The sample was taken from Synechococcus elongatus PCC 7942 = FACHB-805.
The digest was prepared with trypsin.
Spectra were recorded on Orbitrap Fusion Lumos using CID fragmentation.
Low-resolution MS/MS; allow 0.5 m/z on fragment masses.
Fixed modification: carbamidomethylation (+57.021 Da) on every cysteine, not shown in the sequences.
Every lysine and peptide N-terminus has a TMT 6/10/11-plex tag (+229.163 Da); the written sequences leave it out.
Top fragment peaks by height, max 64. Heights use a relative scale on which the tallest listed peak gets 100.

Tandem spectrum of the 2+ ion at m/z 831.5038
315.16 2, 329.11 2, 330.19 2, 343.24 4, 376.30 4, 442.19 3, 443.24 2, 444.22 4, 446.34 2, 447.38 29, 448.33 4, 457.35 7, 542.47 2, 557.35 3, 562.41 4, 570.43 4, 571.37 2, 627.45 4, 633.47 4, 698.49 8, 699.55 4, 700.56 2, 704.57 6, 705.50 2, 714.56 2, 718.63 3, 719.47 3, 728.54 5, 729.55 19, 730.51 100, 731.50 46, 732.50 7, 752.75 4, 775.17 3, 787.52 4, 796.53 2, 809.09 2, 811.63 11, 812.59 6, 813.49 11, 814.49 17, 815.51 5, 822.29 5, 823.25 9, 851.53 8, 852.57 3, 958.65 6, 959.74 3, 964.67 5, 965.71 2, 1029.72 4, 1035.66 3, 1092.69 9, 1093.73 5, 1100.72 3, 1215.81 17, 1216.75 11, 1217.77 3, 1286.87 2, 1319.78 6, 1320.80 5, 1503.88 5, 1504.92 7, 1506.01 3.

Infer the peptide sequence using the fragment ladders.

Converting the precursor at m/z 831.5038 (2+) to neutral mass gives 1660.993 Da.

The y series goes from the C-terminus, and its starting value is water plus a proton (19.018):
y1 376.30: +357.28 = K(+229.16)
y2 447.38: +71.08 = A
y3 562.41: +115.03 = D
y4 633.47: +71.06 = A
y5 704.57: +71.10 = A
y6 851.53: +146.96 = F
y7 964.67: +113.14 = L/I
y8 1035.66: +70.99 = A
y9 1092.69: +57.03 = G
y11 1319.78: +227.09 = a gap, perhaps A + R, or L/I + N, or Q + V
Subtracting the last y ion from MH+: 342.22 = L/I with the terminal +229.16

b series (read from the N-terminus; start 1.007, a proton):
b1 343.24: +342.23 = L/I with the terminal +229.16
b2 457.35: +114.11 = N
b3 570.43: +113.08 = L/I
b4 627.45: +57.02 = G
b5 698.49: +71.04 = A
b6 811.63: +113.14 = L/I
b7 958.65: +147.02 = F
b8 1029.72: +71.07 = A
b9 1100.72: +71.00 = A
b10 1215.81: +115.09 = D
b11 1286.87: +71.06 = A
Gap from the last b ion to MH+ - H2O: 357.12 = K(+229.16)

We match the spectrum to INLGALFAADAK, calculated mass 1660.992 Da. The ladders do not distinguish L from I.

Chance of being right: 0.99
What each peak is:
ion	m/z
y1	376.30
y2	447.38
y3	562.41
y4	633.47
y5	704.57
y6	851.53
y7	964.67
y8	1035.66
y9	1092.69
y11	1319.78
b1	343.24
b2	457.35
b3	570.43
b4	627.45
b5	698.49
b6	811.63
b7	958.65
b8	1029.72
b9	1100.72
b10	1215.81
b11	1286.87
a3	542.47
y2 M+1	448.33
b3 M+1	571.37
b5 M+1	699.55
y5 M+1	705.50
b6 M+1	812.59
y6 M+1	852.57
b7 M+1	959.74
y7 M+1	965.71
y9 M+1	1093.73
b10 M+1	1216.75
y11 M+1	1320.80